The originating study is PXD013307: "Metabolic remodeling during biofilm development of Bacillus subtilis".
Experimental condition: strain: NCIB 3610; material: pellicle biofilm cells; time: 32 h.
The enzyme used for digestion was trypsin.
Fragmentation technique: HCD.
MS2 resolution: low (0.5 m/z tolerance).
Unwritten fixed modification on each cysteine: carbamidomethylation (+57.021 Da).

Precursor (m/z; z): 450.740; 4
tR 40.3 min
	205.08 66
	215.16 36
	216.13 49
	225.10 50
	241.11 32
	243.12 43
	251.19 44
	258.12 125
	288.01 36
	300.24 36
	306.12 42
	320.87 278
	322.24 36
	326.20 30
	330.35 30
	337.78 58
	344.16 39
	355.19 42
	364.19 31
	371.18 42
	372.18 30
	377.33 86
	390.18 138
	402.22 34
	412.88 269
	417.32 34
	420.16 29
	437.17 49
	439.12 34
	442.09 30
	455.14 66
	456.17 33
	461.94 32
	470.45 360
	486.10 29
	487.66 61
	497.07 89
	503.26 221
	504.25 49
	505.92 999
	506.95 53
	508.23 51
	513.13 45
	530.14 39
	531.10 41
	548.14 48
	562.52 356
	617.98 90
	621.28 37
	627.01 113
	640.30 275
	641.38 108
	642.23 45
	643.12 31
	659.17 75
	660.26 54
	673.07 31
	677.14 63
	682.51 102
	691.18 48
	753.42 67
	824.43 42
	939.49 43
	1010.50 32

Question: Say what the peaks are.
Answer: {"y3+": 390.18, "y4+": 503.26, "y5+": 640.30, "y5++": 320.87, "y6+": 753.42, "y6++": 377.33, "y7+": 824.43, "y7++": 412.88, "y8+": 939.49, "y8++": 470.45, "y9+": 1010.50, "y9++": 505.92, "y10++": 562.52, "y11++": 627.01, "b2+": 205.08, "b3+": 306.12, "b4+": 420.16, "b5+": 548.14, "b6+": 677.14, "y11-H2O++": 617.98, "b5-H2O+": 530.14, "b6-H2O+": 659.17, "y9-H2O++ or y9-NH3++": 497.07, "y4+ iso1": 504.25, "y5+ iso1": 641.38}

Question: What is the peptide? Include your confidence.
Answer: GFTNQEIADALHLSKR
How sure: very strong, 99%